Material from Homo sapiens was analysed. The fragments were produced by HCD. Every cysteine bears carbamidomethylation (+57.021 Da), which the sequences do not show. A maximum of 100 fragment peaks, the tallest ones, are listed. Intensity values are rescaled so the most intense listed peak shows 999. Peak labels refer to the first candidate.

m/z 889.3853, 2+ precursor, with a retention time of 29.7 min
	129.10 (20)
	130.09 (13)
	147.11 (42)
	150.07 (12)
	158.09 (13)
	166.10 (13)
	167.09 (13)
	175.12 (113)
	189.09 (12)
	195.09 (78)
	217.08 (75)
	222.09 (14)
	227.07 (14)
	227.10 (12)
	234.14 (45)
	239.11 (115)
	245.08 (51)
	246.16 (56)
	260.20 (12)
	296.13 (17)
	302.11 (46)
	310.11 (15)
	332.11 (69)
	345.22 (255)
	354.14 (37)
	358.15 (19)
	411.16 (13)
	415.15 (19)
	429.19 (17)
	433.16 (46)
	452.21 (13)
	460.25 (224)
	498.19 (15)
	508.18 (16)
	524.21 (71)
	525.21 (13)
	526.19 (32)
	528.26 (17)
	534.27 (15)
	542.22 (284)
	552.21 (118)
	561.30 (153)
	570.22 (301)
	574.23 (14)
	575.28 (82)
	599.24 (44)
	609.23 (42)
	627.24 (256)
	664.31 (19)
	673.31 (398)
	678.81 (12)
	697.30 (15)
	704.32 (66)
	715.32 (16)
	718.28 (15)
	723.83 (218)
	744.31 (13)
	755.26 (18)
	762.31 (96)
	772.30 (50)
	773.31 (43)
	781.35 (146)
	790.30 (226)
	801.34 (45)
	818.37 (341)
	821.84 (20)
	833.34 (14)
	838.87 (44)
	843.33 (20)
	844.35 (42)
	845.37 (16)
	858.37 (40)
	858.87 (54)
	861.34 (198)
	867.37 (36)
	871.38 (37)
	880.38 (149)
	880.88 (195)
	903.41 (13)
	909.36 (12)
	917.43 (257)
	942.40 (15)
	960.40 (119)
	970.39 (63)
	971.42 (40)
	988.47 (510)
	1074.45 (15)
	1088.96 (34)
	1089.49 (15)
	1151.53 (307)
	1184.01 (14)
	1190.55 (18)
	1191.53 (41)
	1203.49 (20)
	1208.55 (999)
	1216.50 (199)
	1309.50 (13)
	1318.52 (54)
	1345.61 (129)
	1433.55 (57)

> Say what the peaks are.
158.09 [y1-NH3] | 167.09 [int. HG-CO] | 175.12 [y1] | 189.09 [a2] | 195.09 [int. HG] | 217.08 [b2] | 227.07 [int. ED-H2O] | 239.11 [int. TH] | 245.08 [int. ED] | 246.16 [y2] | 296.13 [int. THG] | 332.11 [b3] | 345.22 [y3] | 354.14 [int. DTH] | 358.15 [int. HGY] | 411.16 [int. DTHG] | 415.15 [b4-H2O] | 429.19 [int. HGYA] | 433.16 [b4] | 460.25 [y4] | 542.22 [a5] | 552.21 [b5-H2O] | 570.22 [b5] | 575.28 [y5] | 599.24 [a6] | 609.23 [b6-H2O] | 627.24 [b6] | 664.31 [y12-H2O++] | 673.31 [y12++] | 704.32 [y6] | 715.32 [y13-NH3++] | 723.83 [y13++] | 762.31 [a7] | 781.35 [y14++] | 790.30 [b7] | 801.34 [y7-NH3] | 818.37 [y7] | 833.34 [a8] | 838.87 [y15++] | 843.33 [b8-H2O] | 861.34 [b8] | 880.38 [prec-H2O++] | 880.88 [prec-H2O++ 13C] | 917.43 [y8] | 942.40 [b9-H2O] | 960.40 [b9] | 988.47 [y9] | 1074.45 [b10] | 1151.53 [y10] | 1190.55 [y11-H2O] | 1191.53 [y11-NH3] | 1203.49 [b11] | 1208.55 [y11] | 1318.52 [b12] | 1345.61 [y12] | 1433.55 [b13]

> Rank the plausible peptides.
TDDTHGYAVNEDDVAR
Posterior probability: 99%

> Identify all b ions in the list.
b2, b3, b4, b5, b6, b7, b8, b9, b10, b11, b12 and b13.

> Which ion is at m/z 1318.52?
m/z 1318.52: b12, the first 12 residues (TDDTHGYAVNED), charge 1+.

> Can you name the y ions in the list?
y1, y2, y3, y4, y5, y6, y7, y8, y9, y10, y11, y12, y13, y14 and y15.